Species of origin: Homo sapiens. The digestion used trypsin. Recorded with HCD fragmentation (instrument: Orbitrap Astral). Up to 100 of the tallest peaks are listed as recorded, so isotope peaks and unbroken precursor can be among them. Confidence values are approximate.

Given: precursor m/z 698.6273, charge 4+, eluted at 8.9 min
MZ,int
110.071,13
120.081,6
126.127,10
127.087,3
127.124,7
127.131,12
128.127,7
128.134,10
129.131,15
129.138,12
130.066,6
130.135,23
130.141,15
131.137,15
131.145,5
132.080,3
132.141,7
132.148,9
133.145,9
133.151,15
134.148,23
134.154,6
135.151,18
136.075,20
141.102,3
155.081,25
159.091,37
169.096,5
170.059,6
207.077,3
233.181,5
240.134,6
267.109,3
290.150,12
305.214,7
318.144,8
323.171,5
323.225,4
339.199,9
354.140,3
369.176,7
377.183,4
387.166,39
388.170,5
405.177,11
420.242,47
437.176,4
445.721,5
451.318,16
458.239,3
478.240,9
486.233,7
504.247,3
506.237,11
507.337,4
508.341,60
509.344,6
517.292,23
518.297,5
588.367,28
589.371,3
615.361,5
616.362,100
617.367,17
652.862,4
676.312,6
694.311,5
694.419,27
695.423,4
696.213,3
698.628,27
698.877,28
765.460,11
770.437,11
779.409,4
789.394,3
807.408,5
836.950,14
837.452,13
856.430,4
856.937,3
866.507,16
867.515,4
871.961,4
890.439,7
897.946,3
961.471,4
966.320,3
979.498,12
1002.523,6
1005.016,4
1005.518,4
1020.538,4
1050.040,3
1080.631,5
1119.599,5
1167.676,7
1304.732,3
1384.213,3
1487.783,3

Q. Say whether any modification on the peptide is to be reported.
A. Yes, this peptide has a TMTpro tag on the N-terminus and a TMTpro tag on K21.

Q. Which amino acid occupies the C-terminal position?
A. Lysine, K.

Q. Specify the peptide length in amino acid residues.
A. Its length is 21 residues.

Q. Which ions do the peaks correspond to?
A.
| m/z | ion |
|---|---|
| 451.318 | y1 +K[+304.2071] |
| 508.341 | y2 +G |
| 694.419 | y3 +W |
| 765.460 | y4 +A |
| 866.507 | y5 +T |
| 1080.631 | y7 +TI |
| 1167.676 | y8 +S |
| 1304.732 | y9 +H |
| 652.862 | y9(2+) |
| 836.950 | y13(2+) |
| 420.242 | b1 +[+304.2071]-D |
| 517.292 | b2 +P |
| 616.362 | b3 +V |
| 770.437 | b5 +PG |
| 1020.538 | b7 +YS |
| 1119.599 | b8 +V |
| 1487.783 | b12 |
| 856.430 | b14(2+) +HS |
| 339.199 | y3-NH3(2+) |
| 779.409 | y12-H2O(2+) |
| 1002.523 | b7-H2O |
| 897.946 | b15-H2O(2+) |
| 1005.016 | b17-H2O(2+) |
| 588.367 | a3 |
| 698.628 | precursor(4+) |
| 127.087 | internal PG-CO |
| 141.102 | internal PA-CO |
| 155.081 | internal PG |
| 169.096 | internal PA |
| 240.134 | internal PAA |
| 267.109 | internal EH |
| 318.144 | internal PGY |
| 354.140 | internal EHS |
| 369.176 | internal PAAE |
| 405.177 | internal PGYS |
| 504.247 | internal PGYSV |
| 506.237 | internal PAAEH |
| 110.071 | H immonium |
| 136.075 | Y immonium |
| 159.091 | W immonium |
| 305.214 | cleaved tag |
| 126.127 | reporter ion |
| 127.124 | reporter ion |
| 127.131 | reporter ion |
| 128.127 | reporter ion |
| 128.134 | reporter ion |
| 129.131 | reporter ion |
| 129.138 | reporter ion |
| 130.135 | reporter ion |
| 130.141 | reporter ion |
| 131.137 | reporter ion |
| 131.145 | reporter ion |
| 132.141 | reporter ion |
| 132.148 | reporter ion |
| 133.145 | reporter ion |
| 133.151 | reporter ion |
| 134.148 | reporter ion |
| 134.154 | reporter ion |
| 135.151 | reporter ion |
| 509.344 | y2+i |
| 518.297 | b2+i |
| 589.371 | a3+i |
| 617.367 | b3+i |
| 695.423 | y3+i |
| 698.877 | precursor(4+)+i |
| 837.452 | y13(2+)+i |
| 856.937 | b14(2+)+i |
| 867.515 | y5+i |
| 1005.518 | b17-H2O(2+)+i |

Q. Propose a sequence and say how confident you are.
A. [+304.2071]-DPVPGYSVPAAEHSTITAWGK[+304.2071]
Match confidence: 0.99